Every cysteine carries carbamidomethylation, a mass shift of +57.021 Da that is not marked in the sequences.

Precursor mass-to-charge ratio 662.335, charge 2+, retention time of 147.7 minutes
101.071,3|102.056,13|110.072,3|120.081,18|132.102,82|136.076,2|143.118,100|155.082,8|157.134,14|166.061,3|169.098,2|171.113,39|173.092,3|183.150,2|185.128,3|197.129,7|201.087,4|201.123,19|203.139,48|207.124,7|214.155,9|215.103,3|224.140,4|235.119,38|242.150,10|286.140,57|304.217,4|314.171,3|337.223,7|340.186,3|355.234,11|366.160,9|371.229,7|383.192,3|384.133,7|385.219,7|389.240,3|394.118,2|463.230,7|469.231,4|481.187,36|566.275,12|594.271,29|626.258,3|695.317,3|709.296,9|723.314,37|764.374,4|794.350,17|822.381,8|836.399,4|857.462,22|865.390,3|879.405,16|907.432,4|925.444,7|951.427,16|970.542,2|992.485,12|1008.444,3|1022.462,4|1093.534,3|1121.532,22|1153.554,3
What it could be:
1) AVDIPHMDIEAL, probability 99%
Bond coverage: 8 of 11
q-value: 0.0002
Observed mass: 1322.655 Da
Cleavage: one end was not made by the enzyme
Stretches of unproven order: A1-V2, P5-M7
Fragment matches: 132.102 is y1, 203.139 is y2, 925.444 is y8, 463.230 is y8++, 1153.554 is y10, 171.113 is b2, 286.140 is b3, 764.374 is b7, 879.405 is b8, 992.485 is b9, 1121.532 is b10, 185.128 is y2-H2O, 314.171 is y3-H2O, 907.432 is y8-H2O, 143.118 is a2, 1093.534 is a10, 173.092 is internal EA-CO, 201.087 is internal EA, 207.124 is internal PH-CO, 215.103 is internal VD, 235.119 is internal PH, 366.160 is internal PHM, 384.133 is internal HMD, 481.187 is internal PHMD, 594.271 is internal PHMDI, 723.314 is internal PHMDIE, 102.056 is imm. E, 110.072 is imm. H

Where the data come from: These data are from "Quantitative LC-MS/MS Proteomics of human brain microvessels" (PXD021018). The sample comes from Homo sapiens. Conditions of this sample: material: brain microvessels; extract: tryptic peptides (FASP). The protease here was trypsin. Note that the data were acquired on Q Exactive HF with HCD fragmentation.